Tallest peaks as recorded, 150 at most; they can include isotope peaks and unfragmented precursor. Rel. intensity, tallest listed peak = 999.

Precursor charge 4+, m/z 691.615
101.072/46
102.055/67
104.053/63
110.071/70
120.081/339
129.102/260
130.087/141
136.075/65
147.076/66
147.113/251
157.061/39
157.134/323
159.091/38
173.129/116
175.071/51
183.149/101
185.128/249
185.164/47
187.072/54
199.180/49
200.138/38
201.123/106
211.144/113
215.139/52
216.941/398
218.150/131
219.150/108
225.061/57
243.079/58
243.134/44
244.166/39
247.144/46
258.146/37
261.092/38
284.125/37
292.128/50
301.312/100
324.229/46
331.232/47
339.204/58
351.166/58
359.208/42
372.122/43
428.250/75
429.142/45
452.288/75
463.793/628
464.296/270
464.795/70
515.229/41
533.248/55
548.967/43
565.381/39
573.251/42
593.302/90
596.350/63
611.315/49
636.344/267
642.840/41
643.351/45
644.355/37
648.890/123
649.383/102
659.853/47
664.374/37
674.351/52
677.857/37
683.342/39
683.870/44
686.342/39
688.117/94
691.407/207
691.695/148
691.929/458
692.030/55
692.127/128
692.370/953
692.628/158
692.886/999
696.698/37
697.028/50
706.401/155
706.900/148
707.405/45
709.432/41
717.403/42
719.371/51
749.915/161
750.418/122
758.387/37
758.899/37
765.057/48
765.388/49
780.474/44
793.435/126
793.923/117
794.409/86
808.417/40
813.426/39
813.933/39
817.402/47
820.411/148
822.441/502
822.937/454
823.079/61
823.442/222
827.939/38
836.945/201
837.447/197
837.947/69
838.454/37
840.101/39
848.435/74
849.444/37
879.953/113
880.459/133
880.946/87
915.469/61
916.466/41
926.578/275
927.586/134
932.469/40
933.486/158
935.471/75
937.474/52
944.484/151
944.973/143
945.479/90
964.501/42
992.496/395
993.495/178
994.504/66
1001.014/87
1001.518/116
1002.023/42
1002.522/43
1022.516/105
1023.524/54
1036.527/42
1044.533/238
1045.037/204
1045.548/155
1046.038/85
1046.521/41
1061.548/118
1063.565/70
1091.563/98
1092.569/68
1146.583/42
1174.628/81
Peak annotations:
ion	m/z
Imm-M	104.05
Imm-F	120.08
y1-H2O	129.10
y1-NH3	130.09
y1	147.11
y2-H2O	200.14
y2-NH3	201.12
y2	218.15
a2	219.15
b2	247.14
y3	331.23
b6 2+	359.21
y9 2+	463.79
y9 2+ isotope	464.30
y9 2+ 2nd isotope	464.80
internal PRATAV	596.35
y13 2+	648.89
y14 2+	706.40
y14 2+ isotope	706.90
y14 2+ 2nd isotope	707.41
b6	717.40
y15 2+	749.92
y15 2+ isotope	750.42
y16 2+	793.44
y17-H2O 2+	827.94
y17 2+	836.95
y17 2+ isotope	837.45
y17 2+ 2nd isotope	837.95
y17 2+ 3rd isotope	838.45
b7	848.44
b7 isotope	849.44
y9	926.58
y9 isotope	927.59
b8	935.47
a9	964.50
b9	992.50
b9 isotope	993.50
b9 2nd isotope	994.50
a10	1063.57
b10	1091.56
b10 isotope	1092.57
First choice: FVTRVNMSGVSSSN[Deamidated]GVVDPRATAVLAK [highly likely]
PTMs: deamidation on N14 | Chemical formula: C118H199N35O39S | Calculated monoisotopic mass: 2762.4385 Da | Share of listed intensity explained: 32% | Bonds covered: 14 of 26 | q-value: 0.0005

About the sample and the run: The sample was prepared from Mus musculus. Sample details: strain: C57BL/10J; extract: SDS lysate, MED FASP LysC and trypsin digest. Proteolysis was carried out with trypsin. The mass spectrometer used was Q Exactive HF, with HCD as the fragmentation method.